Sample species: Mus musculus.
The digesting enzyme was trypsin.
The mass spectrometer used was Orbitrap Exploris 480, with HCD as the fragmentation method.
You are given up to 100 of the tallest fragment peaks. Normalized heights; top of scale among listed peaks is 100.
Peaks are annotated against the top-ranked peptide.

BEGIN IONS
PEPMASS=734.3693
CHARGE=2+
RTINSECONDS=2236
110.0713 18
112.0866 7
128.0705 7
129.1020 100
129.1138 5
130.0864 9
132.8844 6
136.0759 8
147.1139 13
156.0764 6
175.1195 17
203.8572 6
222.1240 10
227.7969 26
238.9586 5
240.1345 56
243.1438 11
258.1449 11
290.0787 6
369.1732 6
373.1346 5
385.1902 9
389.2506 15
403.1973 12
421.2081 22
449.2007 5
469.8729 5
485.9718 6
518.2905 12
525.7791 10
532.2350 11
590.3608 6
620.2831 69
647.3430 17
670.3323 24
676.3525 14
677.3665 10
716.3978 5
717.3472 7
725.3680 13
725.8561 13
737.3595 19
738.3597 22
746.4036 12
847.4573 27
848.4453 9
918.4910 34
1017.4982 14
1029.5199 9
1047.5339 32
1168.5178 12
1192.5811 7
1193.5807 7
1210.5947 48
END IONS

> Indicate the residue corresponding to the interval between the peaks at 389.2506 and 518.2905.
A gap of 129.0399 fits glutamate (E), residue mass 129.0426.

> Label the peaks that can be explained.
y_1 +K at 147.1139; y_3 +NK at 389.2506; y_4 +E at 518.2905; y_5 +E at 647.3430; y_6 +V at 746.4036; y_7 +T at 847.4573; y_8 +A at 918.4910; y_9 +E at 1047.5339; y_10 +Y at 1210.5947; b_2 +EK at 258.1449; b_3 +Y at 421.2081; y_1-H2O at 129.1020; y_1-NH3 at 130.0864; y_9-H2O at 1029.5199; y_10-H2O at 1192.5811; y_10-NH3 at 1193.5807; b_2-H2O at 240.1345; b_3-H2O at 403.1973; b_4-H2O at 532.2350; prec-H2O^2 at 725.3680; prec-NH3^2 at 725.8561; int NK at 243.1438; int EEN at 373.1346; immonium Y at 136.0759

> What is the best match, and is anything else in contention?
- EKYEATVEENKK (0.99)

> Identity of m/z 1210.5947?
m/z 1210.5947: y_10, the last 10 residues (YEATVEENKK), charge 1+.